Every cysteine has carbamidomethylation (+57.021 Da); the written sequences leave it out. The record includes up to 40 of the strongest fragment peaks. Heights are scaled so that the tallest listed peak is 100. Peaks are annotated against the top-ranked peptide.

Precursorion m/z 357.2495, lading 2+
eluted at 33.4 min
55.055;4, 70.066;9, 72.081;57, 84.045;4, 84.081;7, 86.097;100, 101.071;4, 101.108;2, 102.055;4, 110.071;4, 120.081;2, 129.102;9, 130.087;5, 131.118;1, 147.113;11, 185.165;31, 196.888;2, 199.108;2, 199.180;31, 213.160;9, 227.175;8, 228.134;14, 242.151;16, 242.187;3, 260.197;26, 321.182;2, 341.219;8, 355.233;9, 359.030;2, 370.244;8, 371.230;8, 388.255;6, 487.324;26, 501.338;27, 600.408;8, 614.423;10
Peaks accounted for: -
Leading candidate: none found
Precursor neutral mass: 712.484 Da

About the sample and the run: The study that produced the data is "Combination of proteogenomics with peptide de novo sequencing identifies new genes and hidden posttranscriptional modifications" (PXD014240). The biological material was derived from Sordaria macrospora. Sample conditions: strain: R19027 (wild type); genotype: wild type; genome: PRJNA391581; material: mycelium; time: 7 days; medium: BMM liquid medium; method: trypsin digestion, pH 8. Proteolysis was carried out with trypsin.